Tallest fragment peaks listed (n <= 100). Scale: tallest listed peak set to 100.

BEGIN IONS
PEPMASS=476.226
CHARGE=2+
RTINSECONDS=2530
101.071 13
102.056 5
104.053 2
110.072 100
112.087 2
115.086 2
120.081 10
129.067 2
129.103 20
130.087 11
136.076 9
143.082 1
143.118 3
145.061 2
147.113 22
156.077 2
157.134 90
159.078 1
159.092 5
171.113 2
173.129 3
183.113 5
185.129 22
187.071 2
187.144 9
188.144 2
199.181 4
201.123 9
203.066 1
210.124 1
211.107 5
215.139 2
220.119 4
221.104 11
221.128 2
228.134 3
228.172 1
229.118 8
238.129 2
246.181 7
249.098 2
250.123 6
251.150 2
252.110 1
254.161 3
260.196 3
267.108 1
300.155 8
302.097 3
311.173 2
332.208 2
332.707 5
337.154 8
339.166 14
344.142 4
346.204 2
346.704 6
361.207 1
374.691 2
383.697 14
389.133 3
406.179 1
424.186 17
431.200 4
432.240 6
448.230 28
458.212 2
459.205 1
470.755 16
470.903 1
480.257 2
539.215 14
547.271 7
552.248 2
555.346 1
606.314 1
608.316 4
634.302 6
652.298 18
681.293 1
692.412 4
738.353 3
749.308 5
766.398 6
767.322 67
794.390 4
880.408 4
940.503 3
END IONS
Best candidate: ALDLDSSCK [secure]
Mods: none
Chemical formula: C38H66N10O16S
Calculated mass: 950.4379 Da
Share of listed intensity explained: 46%
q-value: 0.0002
Source protein: Stress-induced-phosphoprotein 1 (Stip1, Q60864)
Precursor neutral mass: 950.437 Da
Residues whose order the peaks leave open: none
Fragment ions: 157.13 -> a2; 767.32 -> y7; 147.11 -> y1; 185.13 -> b2; 129.10 -> y1-H2O; 652.30 -> y6; 424.19 -> y4; 539.22 -> y5; 130.09 -> y1-NH3; 201.12 -> internal LD-CO; 300.16 -> b3; 229.12 -> internal LD; 337.15 -> y3; 250.12 -> y2; 749.31 -> y7-H2O; 880.41 -> y8; 406.18 -> y4-H2O; 203.07 -> internal DS

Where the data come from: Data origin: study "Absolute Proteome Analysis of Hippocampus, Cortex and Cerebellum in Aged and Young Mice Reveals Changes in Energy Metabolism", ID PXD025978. Species of origin: Mus musculus. Sample details: strain: C57BL/10J; extract: SDS lysate, MED FASP LysC and trypsin digest. Proteins were digested with trypsin. The fragmentation method was HCD, and the measurements were made on Q Exactive HF.